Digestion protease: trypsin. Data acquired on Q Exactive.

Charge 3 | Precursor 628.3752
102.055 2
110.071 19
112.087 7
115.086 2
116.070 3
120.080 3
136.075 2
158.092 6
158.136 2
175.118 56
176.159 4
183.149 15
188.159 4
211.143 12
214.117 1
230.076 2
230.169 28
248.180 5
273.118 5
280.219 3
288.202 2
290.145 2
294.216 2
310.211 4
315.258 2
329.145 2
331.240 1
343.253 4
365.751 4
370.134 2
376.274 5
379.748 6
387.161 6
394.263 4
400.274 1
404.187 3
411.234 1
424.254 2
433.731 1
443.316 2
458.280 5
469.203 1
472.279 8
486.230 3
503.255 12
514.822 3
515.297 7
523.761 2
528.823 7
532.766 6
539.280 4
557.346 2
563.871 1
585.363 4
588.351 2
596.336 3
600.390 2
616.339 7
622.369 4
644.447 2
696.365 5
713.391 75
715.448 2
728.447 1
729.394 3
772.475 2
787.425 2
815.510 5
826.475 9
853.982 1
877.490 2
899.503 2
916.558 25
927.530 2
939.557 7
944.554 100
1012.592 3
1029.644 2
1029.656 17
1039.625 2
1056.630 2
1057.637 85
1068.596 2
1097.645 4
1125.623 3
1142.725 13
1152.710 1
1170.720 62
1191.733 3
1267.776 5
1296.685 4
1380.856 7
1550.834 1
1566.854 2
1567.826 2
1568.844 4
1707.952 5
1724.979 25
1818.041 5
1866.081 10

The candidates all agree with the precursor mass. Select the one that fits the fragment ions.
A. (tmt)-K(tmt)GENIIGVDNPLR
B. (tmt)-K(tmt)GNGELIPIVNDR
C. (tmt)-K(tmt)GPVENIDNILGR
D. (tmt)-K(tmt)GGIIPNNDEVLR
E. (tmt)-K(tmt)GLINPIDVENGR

B fits best. Matched b and y fragment ions: 8 for A, 20 for B, 4 for C, 5 for D and 4 for E.

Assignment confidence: 99%
Assigned peaks:
imm. E 102.06
imm. R-17 112.09
y1-17 158.09
y1 175.12
int. IP-28 183.15
int. IP 211.14
int. VN 214.12
int. ND 230.08
cleaved tag 230.17
y2-17 273.12
y2 290.15
b1^2 294.22
int. PIV 310.21
int. VND 329.15
b3^2 379.75
y3-17 387.16
y3 404.19
int. PIVN 424.25
y4-17 486.23
y4 503.26
int. PIVND 539.28
y5 616.34
precursor-18^3 622.37
b2 644.45
y6-17 696.37
y6 713.39
b4 815.51
y7 826.48
a5 916.56
b5-17 927.53
y8 939.56
b5 944.55
a6 1029.64
b6-18 1039.63
b6 1057.64
y9 1068.60
y10 1125.62
a7 1142.73
b7-18 1152.71
b7 1170.72
b8 1267.78
y12 1296.69
b9 1380.86